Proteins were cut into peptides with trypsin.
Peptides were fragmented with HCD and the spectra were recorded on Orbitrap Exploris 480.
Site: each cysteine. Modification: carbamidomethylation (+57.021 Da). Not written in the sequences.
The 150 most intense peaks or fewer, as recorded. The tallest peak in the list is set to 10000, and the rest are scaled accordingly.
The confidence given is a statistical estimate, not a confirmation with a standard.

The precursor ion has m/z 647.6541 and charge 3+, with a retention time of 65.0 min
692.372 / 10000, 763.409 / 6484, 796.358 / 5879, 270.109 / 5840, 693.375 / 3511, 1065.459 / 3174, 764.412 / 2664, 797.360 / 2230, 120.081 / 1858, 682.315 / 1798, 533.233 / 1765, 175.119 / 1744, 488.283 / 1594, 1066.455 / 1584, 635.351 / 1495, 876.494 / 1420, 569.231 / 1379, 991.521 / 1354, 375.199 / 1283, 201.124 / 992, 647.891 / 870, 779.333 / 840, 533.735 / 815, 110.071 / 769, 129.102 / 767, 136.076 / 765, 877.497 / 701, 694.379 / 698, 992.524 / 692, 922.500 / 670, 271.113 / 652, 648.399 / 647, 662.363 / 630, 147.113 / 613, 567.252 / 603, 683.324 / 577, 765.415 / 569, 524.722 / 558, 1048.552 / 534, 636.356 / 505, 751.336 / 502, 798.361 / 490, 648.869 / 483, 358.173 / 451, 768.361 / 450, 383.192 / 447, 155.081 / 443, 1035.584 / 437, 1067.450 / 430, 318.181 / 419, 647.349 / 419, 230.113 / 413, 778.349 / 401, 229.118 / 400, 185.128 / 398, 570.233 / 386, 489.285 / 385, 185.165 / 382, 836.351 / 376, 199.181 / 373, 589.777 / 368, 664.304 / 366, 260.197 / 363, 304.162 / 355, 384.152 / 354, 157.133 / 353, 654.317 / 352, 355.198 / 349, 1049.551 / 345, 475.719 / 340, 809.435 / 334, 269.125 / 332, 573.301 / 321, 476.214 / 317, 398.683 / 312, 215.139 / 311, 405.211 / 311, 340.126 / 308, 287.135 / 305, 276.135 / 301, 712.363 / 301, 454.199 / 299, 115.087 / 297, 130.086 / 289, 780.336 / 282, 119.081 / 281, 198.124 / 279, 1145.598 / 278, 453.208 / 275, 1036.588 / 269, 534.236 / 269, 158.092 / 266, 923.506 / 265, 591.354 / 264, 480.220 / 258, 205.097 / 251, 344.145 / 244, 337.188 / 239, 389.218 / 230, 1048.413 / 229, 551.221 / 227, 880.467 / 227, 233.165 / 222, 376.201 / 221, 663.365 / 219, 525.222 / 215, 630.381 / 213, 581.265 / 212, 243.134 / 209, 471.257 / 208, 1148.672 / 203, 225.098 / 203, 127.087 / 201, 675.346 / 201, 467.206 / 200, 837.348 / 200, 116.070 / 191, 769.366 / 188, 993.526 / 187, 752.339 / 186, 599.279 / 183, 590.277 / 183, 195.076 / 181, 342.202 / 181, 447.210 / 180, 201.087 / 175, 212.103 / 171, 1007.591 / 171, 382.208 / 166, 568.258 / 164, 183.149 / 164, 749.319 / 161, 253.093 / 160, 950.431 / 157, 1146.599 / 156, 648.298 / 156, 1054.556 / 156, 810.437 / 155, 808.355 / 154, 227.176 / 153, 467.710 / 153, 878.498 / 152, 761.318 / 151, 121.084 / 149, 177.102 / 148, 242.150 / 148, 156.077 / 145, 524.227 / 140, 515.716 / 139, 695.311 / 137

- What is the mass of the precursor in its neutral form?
  The m/z less the proton mass (1.00728), all multiplied by 3, is 1939.940 Da.

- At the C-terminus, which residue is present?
  Arginine, symbol R.

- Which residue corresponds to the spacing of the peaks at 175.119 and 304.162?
  Taking the difference yields 129.043, in agreement with glutamate (E), residue mass 129.043.

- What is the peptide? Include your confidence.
  #1 TQSHDINPGDLAGFLAER, very high

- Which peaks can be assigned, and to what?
  - imm. H, 110.07
- imm. F, 120.08
- imm. F isotope, 121.08
- internal-PG-28, 127.09
- internal-PG, 155.08
- internal-LA-28, 157.13
- y1-17, 158.09
- y1, 175.12
- internal-GF-28, 177.10
- internal-LA, 185.13
- internal-AE, 201.09
- internal-GF, 205.10
- b2-18, 212.10
- internal-SH, 225.10
- b2, 230.11
- internal-LAG, 242.15
- internal-HD, 253.09
- internal-NPG, 269.13
- internal-PGD, 270.11
- internal-PGD isotope, 271.11
- internal-AGF, 276.14
- y2-17, 287.14
- y2, 304.16
- y5^2, 318.18
- internal-SHD, 340.13
- y3-17, 358.17
- y3, 375.20
- y3 isotope, 376.20
- y7^2, 382.21
- internal-PGDL, 383.19
- internal-NPGD, 384.15
- internal-LAGF, 389.22
- b7^2, 398.68
- b8^2, 447.21
- internal-SHDI, 453.21
- b9-17^2, 467.21
- b9-17^2 isotope, 467.71
- y4-17, 471.26
- b9^2, 475.72
- internal-HDIN, 480.22
- y4, 488.28
- y4 isotope, 489.29
- b10-18^2, 524.23
- b10-17^2, 524.72
- b10-17^2 isotope, 525.22
- b10^2, 533.23
- b10^2 isotope, 533.74
- b10^2 2nd isotope, 534.24
- b5-18, 551.22
- b5, 569.23
- b5 isotope, 570.23
- y11^2, 573.30
- b11-17^2, 581.27
- b11^2, 589.78
- b11^2 isotope, 590.28
- y5, 635.35
- y5 isotope, 636.36
- a6, 654.32
- b6-18, 664.30
- y6-17, 675.35
- b6, 682.32
- b6 isotope, 683.32
- y6, 692.37
- y6 isotope, 693.38
- y6 2nd isotope, 694.38
- y7, 763.41
- y7 isotope, 764.41
- y7 2nd isotope, 765.42
- a7, 768.36
- a7 isotope, 769.37
- b7-18, 778.35
- b7-17, 779.33
- b7-17 isotope, 780.34
- b7, 796.36
- b7 isotope, 797.36
- b7 2nd isotope, 798.36
- y8, 876.49
- y8 isotope, 877.50
- y8 2nd isotope, 878.50
- b9, 950.43
- y9, 991.52
- y9 isotope, 992.52
- y9 2nd isotope, 993.53
- b10, 1065.46
- b10 isotope, 1066.46
- b10 2nd isotope, 1067.45
- y11, 1145.60
- y11 isotope, 1146.60
Further peaks fit a co-eluting peptide: DIDAAFPATFAR [z=2] - b2 229.12, b3 344.15, y6 662.36, y7 809.44, y8 880.47